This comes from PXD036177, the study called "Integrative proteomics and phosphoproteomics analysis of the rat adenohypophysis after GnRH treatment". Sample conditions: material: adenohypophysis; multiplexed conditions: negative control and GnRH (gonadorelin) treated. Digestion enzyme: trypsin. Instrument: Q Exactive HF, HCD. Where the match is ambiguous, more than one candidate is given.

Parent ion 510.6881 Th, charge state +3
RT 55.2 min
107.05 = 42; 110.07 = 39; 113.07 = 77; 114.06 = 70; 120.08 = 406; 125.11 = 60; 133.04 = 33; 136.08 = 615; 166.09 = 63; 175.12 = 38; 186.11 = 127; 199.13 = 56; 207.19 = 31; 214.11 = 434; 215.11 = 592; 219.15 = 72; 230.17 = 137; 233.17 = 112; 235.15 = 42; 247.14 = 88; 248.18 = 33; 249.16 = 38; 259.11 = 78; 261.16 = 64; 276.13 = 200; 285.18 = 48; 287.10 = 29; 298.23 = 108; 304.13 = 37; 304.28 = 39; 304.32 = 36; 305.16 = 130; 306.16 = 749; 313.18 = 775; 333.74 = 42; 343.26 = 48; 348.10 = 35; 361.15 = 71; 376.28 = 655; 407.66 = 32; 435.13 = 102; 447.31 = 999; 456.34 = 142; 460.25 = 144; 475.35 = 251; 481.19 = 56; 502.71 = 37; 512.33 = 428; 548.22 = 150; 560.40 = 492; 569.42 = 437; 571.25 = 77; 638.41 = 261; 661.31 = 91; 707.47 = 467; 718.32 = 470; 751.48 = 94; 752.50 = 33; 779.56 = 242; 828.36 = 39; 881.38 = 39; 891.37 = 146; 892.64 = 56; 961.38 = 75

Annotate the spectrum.
- y1 +K(+229.16), 376.28
- y2 +V, 475.35
- y3 +Y, 638.41
- b1 +(+229.16)-L, 343.26
- b2 +I, 456.34
- b3 +I, 569.42
- b5 +PI, 779.56
- b6 +I, 892.64
- Y immonium, 136.08
- whole tag, 230.17

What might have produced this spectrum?
(+229.16)-LIIPIIYVK(+229.16) (prob. 99%)

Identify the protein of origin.
Glycogen synthase kinase-3 alpha (Gsk3a, P18265), residues 214 to 222.

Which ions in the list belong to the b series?
b1, b2, b3, b5 and b6.

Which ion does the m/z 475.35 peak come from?
Peak m/z 475.35 -> y2: the last 2 residues (VK), charge 1+.